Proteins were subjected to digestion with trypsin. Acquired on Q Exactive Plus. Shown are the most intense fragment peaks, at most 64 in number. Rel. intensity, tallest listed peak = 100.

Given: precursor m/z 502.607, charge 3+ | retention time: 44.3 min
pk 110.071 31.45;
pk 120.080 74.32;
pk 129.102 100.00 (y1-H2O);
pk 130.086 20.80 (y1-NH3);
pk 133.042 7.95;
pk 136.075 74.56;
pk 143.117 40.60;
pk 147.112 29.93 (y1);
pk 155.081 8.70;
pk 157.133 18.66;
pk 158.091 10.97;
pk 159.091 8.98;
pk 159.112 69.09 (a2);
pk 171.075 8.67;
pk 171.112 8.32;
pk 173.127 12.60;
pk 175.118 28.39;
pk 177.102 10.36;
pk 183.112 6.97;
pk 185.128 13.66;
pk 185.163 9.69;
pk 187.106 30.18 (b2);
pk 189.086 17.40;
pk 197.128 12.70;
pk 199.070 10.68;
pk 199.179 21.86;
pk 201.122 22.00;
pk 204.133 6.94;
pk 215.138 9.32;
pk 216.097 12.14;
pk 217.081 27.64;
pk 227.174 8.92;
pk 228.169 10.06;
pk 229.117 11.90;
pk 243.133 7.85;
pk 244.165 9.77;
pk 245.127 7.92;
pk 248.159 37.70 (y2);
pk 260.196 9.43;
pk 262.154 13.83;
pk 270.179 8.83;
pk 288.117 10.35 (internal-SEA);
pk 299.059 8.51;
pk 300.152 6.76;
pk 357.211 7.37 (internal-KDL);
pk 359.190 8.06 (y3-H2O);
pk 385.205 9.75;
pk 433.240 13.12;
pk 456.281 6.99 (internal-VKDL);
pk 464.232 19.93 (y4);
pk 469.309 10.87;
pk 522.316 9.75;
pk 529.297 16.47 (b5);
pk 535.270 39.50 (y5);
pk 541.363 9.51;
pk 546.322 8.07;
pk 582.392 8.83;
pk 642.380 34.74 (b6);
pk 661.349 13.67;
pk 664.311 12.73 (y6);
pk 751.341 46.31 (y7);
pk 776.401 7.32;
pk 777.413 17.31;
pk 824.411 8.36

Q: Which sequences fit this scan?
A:
* SVVKDLISEASETK (99%)

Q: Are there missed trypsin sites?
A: The enzyme failed to cut after K4, giving a count of 1.

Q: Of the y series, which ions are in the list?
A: y1, y2, y4, y5, y6 and y7.

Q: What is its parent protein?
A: EH domain-containing protein (PHATRDRAFT_42442, B7FRA9), residues 577 to 590.

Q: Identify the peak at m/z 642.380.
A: For m/z 642.380, the assignment is b6: the first 6 residues (SVVKDL), charge 1+.